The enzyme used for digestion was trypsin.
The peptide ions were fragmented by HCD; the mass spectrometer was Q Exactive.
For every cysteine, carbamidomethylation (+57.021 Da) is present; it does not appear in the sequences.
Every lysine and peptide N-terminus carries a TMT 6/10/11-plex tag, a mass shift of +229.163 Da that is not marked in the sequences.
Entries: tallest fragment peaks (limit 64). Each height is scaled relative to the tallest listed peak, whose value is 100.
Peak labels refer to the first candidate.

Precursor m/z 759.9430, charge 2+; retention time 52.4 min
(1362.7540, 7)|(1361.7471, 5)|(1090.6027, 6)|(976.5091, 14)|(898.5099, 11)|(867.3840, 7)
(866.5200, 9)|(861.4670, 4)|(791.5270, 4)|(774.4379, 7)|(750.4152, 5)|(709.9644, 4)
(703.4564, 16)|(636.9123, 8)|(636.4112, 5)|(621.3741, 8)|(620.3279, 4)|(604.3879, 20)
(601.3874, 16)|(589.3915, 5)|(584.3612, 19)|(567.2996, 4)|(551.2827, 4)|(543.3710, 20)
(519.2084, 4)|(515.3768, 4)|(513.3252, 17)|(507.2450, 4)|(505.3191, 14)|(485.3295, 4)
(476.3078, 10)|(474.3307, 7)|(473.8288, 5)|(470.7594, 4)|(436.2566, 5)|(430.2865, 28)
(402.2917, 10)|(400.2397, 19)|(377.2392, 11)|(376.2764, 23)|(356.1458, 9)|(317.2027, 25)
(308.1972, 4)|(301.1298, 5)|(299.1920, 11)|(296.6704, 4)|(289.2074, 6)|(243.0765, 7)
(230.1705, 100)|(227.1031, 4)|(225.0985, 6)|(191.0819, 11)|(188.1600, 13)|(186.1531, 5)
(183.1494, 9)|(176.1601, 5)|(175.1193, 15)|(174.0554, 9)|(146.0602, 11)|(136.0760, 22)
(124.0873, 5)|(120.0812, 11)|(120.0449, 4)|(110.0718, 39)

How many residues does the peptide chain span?
11 residues in total.

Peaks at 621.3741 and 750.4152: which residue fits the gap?
It works out to 129.0411, which fits glutamate (E) (residue mass 129.0426).

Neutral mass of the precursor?
By the relation M = (m/z − 1.00728) × 2, M is 1517.871 Da.

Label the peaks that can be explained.
175.12 is y1 +R; 621.37 is y5; 750.42 is y6 +E; 976.51 is y8 +PE; 317.20 is b1 +S; 430.29 is b2 +I; 543.37 is b3 +I; 898.51 is b6 +PEE; 289.21 is a1; 402.29 is a2; 515.38 is a3; 356.15 is int. PEE; 519.21 is int. PEEY; 136.08 is imm. Y; 230.17 is tag ion

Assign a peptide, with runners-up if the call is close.
SIIPEEYVLAR
Conf.: 0.99

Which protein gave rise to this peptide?
ATP-sensitive inward rectifier potassium channel 8 (Kcnj8, P97794), residues 6 to 16.

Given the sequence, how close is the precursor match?
Using the theoretical m/z of 759.9401, one obtains an error of +3.8 ppm.

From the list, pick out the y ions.
y1, y5, y6 and y8.